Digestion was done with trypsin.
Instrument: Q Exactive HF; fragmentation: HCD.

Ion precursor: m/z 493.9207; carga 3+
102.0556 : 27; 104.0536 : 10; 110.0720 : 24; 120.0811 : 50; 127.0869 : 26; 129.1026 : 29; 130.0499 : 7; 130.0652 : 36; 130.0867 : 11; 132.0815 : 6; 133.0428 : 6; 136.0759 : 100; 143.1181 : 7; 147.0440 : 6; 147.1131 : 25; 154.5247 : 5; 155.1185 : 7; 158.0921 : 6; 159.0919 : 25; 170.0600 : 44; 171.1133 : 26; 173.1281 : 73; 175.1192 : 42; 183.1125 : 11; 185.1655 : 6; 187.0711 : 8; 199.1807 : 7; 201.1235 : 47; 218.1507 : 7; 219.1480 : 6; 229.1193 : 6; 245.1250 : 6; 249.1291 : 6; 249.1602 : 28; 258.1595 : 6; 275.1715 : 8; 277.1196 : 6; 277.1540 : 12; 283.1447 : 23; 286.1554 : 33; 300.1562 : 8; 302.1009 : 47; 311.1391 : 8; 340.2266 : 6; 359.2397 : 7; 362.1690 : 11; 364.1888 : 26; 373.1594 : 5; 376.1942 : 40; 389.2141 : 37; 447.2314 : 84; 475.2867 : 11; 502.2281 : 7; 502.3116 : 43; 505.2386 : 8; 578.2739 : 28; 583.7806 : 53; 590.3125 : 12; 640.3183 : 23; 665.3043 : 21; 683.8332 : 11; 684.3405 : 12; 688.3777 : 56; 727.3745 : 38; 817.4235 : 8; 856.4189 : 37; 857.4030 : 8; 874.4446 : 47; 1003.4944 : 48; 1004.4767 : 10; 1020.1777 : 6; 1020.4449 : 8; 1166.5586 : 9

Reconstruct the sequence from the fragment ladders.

A precursor at m/z 493.9207 with charge 3+ means a neutral mass of 1478.740 Da.

y series, C-terminal residue first, counted from water plus a proton (19.018):
y1 147.1131: +128.0953 = K
y2 218.1507: +71.0376 = A
y3 275.1715: +57.0208 = G
y5 475.2867: +200.1152 = tentatively L/I + S, or T + V, order unknown
y6 590.3125: +115.0258 = D
y7 727.3745: +137.0620 = H
y8 856.4189: +129.0444 = E
y9 1003.4944: +147.0755 = F
y10 1166.5586: +163.0642 = Y
From the final y ion to the full peptide (MH+): 313.19 = an unresolved gap

Combined: [313.19]YFEHD[200.1152]GAK. These steps give only the mass of each gap.

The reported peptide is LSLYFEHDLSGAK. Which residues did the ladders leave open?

313.19 Da is LSL, whose residues add up to 313.200.
200.1152 Da is LS, whose residues add up to 200.116.
Peptide mass: 1478.741 Da (calculated).

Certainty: 99%
Ions assigned:
m/z 147.11: y1
m/z 218.15: y2
m/z 275.17: y3
m/z 475.29: y5
m/z 590.31: y6
m/z 727.37: y7
m/z 364.19: y7^2+
m/z 856.42: y8
m/z 1003.49: y9
m/z 1166.56: y10
m/z 583.78: y10^2+
m/z 640.32: y11^2+
m/z 683.83: y12^2+
m/z 201.12: b2
m/z 129.10: y1-18
m/z 130.09: y1-17
m/z 183.11: b2-18
m/z 173.13: a2
m/z 102.06: immonium E
m/z 110.07: immonium H
m/z 120.08: immonium F
m/z 136.08: immonium Y
m/z 684.34: y12^2+ isotope